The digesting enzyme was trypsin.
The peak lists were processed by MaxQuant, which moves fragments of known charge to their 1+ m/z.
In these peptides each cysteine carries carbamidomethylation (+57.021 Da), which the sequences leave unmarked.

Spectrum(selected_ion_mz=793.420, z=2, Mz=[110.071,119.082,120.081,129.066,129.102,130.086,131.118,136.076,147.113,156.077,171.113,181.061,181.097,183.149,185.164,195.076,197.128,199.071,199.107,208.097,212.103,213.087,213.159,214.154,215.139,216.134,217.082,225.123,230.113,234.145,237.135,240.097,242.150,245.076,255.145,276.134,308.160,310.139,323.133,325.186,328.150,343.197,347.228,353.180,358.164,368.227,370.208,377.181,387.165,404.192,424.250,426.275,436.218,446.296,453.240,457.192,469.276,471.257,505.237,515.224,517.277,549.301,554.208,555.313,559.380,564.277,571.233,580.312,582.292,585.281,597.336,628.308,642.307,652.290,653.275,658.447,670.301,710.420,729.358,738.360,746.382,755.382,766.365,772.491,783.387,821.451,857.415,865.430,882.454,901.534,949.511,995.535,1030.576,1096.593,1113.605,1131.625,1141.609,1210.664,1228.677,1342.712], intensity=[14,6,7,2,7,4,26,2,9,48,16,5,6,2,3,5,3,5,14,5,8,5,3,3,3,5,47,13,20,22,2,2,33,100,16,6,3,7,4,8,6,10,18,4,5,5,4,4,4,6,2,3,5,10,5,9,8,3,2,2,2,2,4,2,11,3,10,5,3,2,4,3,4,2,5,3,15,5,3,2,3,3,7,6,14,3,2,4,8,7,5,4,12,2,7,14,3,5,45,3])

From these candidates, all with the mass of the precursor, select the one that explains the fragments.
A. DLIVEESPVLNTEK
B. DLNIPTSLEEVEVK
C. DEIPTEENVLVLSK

Result: C, DEIPTEENVLVLSK. b and y ions with a match: 1 for A, 2 for B and 13 for C.

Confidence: confident
Matched peaks: b2+ = 245.08 | a2+ = 217.08 | y11+ = 1228.68 | y2+ = 234.15 | y3+ = 347.23 | PTEENV internal = 670.30 | y10+ = 1131.63 | y9+ = 1030.58 | y5+ = 559.38 | y4+ = 446.30 | PTEEN internal = 571.23 | y1+ = 147.11 | PTEE internal = 457.19 | y1-H2O+ = 129.10 | PTE-H2O internal = 310.14 | y8+ = 901.53 | y10-H2O+ = 1113.61 | PTE internal = 328.15 | y7+ = 772.49 | b3+ = 358.16 | y11-H2O+ = 1210.66 | y2-H2O+ = 216.13 | y1-NH3+ = 130.09 | y6+ = 658.45